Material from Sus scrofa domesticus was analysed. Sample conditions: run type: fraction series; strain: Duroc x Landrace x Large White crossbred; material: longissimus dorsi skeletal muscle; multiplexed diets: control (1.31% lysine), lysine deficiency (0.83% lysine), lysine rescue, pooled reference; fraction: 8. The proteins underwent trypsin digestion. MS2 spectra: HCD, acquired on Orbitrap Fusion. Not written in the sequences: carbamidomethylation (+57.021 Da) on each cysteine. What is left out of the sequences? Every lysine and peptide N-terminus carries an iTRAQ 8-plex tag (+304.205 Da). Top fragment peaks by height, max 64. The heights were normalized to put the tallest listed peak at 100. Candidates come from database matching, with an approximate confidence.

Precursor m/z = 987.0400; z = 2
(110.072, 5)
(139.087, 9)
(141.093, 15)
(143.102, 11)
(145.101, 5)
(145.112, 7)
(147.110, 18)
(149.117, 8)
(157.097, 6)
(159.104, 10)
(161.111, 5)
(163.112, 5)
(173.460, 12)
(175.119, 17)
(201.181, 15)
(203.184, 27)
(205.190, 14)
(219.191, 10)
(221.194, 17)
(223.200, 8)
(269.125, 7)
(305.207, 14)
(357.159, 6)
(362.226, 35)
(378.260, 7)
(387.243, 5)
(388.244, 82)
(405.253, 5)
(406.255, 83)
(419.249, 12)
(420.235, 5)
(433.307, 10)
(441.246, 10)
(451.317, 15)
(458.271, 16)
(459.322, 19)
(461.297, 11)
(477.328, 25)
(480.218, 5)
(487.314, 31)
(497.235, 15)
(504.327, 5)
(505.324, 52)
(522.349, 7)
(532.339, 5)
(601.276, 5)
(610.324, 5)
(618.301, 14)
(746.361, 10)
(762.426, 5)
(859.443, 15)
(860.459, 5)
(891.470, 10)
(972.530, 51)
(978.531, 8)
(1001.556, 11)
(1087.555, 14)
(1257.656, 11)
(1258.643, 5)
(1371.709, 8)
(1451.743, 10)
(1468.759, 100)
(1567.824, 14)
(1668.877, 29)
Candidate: TVPNGLDILQCPVSR (almost certain, 99%)
Formula: C78[13C]7H145N24[15N]O26S; Calculated monoisotopic mass: 1972.0719 Da; Mass error: -3.2 ppm; Matched intensity: 52%; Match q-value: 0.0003; Observed mass: 1972.065 Da
Fragment ions: y13 = 1468.759, b1 = 406.255, b2 = 505.324, y8 = 972.530, b2-H2O = 487.314, a2 = 477.328, y1 = 175.119, y4 = 458.271, int. PNGLD = 497.235, y7 = 859.443, y5 = 618.301, y14 = 1567.824, y9 = 1087.555, y11 = 1257.656, b7 = 1001.556, y13-NH3 = 1451.743, y6 = 746.361, y4-NH3 = 441.246, precursor-NH3++ = 978.531, y12 = 1371.709, int. PNG = 269.125, a1 = 378.260, int. CPV = 357.159, y5-NH3 = 601.276